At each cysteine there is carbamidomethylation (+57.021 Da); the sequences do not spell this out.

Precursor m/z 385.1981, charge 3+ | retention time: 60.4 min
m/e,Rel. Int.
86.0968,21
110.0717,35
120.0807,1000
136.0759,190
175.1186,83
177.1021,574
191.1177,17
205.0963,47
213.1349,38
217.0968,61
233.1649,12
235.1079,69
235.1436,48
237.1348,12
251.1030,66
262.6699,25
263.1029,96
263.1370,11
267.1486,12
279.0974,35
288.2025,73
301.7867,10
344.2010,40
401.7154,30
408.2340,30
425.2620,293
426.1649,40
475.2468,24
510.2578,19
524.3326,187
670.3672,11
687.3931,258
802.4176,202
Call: GFFDYVHLR [0.99]
PTMs: none
Formula: C56H76N14O13
Monoisotopic mass: 1152.5716 Da
Mass error: +0.7 ppm
Share of listed intensity explained: 96%
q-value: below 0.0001
Protein: S-adenosyl-L-methionine-dependent methyltransferase (SMACR_09840, A0A8S8Z961)
Observed mass: 1152.572 Da
Cleavage: one end was not made by the enzyme
Residues the ladder does not order: G1-F2
Marked peaks:
m/z 86.0968: imm(L/I)
m/z 110.0717: imm(H)
m/z 120.0807: imm(F)
m/z 136.0759: imm(Y)
m/z 175.1186: y1
m/z 177.1021: a2
m/z 205.0963: b2
m/z 213.1349: y3^2+
m/z 235.1079: internal FD-CO
m/z 235.1436: internal YV-CO
m/z 237.1348: internal VH
m/z 251.1030: internal DY-CO
m/z 262.6699: y4^2+
m/z 263.1029: internal FD
m/z 263.1370: internal YV
m/z 279.0974: internal DY
m/z 288.2025: y2
m/z 344.2010: y5^2+
m/z 401.7154: y6^2+
m/z 408.2340: y3-NH3
m/z 425.2620: y3
m/z 426.1649: internal FDY
m/z 475.2468: y7^2+
m/z 524.3326: y4
m/z 670.3672: y5-NH3
m/z 687.3931: y5
m/z 802.4176: y6

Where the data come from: The sample analysed here came from Sordaria macrospora. Recorded for this sample: strain: R19027 (wild type); genotype: wild type; genome: PRJNA391581; material: mycelium; time: 7 days; medium: BMM liquid medium; method: trypsin digestion, pH 8. Proteins were digested with trypsin.